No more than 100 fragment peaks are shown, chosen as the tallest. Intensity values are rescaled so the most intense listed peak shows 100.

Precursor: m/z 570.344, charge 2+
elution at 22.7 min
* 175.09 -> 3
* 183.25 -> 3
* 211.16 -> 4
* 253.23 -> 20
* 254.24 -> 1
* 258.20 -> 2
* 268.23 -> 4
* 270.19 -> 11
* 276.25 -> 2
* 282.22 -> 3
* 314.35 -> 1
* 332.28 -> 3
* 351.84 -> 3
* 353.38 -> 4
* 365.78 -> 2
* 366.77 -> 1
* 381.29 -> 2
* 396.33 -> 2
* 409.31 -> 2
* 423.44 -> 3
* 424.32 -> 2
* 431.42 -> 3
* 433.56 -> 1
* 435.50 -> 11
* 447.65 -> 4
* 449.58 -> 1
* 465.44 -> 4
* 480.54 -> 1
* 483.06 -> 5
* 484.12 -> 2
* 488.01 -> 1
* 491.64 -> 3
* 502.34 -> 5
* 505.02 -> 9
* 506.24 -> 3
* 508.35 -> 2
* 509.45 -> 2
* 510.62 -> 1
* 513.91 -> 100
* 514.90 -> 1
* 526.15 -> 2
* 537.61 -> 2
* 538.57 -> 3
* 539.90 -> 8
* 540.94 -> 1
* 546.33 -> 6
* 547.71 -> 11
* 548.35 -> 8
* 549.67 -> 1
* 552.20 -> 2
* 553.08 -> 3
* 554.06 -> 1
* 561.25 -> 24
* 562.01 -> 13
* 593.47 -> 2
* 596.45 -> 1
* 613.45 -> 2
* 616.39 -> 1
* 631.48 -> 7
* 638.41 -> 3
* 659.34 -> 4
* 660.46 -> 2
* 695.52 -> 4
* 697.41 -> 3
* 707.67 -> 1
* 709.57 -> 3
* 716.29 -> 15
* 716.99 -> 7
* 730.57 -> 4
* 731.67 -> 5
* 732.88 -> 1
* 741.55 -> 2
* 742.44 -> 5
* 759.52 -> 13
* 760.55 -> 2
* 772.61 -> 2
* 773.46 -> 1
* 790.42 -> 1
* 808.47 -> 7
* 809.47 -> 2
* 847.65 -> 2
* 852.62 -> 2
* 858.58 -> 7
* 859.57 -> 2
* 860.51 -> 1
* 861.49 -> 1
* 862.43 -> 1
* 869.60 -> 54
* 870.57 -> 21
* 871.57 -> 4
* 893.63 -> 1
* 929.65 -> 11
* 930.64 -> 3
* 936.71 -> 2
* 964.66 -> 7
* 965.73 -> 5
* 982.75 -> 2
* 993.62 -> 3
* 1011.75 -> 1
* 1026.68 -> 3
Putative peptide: IPAVQEAVK(+57.02)K, 0.70
Neutral mass: 1138.673 Da
Identified fragments:
- 183.25: a2
- 211.16: b2
- 282.22: b3
- 332.28: y2
- 353.38: a4
- 381.29: b4
- 431.42: y3
- 502.34: y4
- 505.02: y9-H2O 2+
- 513.91: y9 2+
- 561.25: precursor-H2O 2+
- 631.48: y5
- 638.41: b6
- 709.57: b7
- 742.44: y6-NH3
- 759.52: y6
- 760.55: y6 isotope
- 808.47: b8
- 809.47: b8 isotope
- 858.58: y7
- 859.57: y7 isotope
- 929.65: y8
- 930.64: y8 isotope
- 993.62: b9
- 1026.68: y9

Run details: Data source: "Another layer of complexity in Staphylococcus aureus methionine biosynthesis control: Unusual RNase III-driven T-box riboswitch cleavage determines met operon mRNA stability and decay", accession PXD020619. The analysed material came from Staphylococcus aureus subsp. aureus str. Newman. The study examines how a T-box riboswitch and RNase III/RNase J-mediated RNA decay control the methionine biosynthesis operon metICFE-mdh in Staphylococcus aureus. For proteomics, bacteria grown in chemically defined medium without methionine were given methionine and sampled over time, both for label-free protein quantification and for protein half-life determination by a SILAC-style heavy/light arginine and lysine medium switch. Recorded for this sample: strain: Newman; material: cells; medium: chemically defined medium without methionine; treatment: methionine addition after methionine deprivation; dose: 10 mM methionine; time: 240 min after methionine addition; method: Orbitrap Elite, label-free. Digested with trypsin. The fragmentation method was CID. Fragments were measured at unit resolution, so match them within 0.5 m/z.